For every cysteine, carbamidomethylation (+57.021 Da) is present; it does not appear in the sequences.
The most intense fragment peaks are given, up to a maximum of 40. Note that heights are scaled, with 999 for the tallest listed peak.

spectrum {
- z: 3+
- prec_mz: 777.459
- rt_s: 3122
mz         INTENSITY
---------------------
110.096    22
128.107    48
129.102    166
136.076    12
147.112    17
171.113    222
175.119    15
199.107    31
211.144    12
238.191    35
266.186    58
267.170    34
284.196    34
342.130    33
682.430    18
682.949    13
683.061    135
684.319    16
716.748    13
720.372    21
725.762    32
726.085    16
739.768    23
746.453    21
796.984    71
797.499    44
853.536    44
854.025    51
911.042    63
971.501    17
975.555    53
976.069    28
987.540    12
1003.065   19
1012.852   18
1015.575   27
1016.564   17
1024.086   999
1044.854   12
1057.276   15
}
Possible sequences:
#1 [Acetyl]-LKPEDITQIQPQQLVLRLR [very likely, 90%]
PTMs: acetylation on the N-terminus | Formula: C104H180N30O30 | Share of listed intensity explained: 67% | Bond coverage: 9 of 18 | Protein match: Integrin beta-1 (ITGB1, P05556) | Protein positions: 106-124 | Observed mass: 2329.355 Da | Order not shown by the fragments: I9-L18
Matched peaks:
mz,ion
128.107,a1
175.119,y1
266.186,b2-H2O
267.170,b2-NH3
284.196,b2
342.130,internal PED
682.430,y11++
683.061,y17+++
684.319,internal PEDITQ
725.762,y18+++
746.453,y12++
796.984,y13++
853.536,y14++
911.042,y15++
975.555,y16++
1015.575,y17-NH3++
1024.086,y17++

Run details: The material is from Homo sapiens. Protein digestion was performed with trypsin. Tandem mass spectra were obtained by HCD.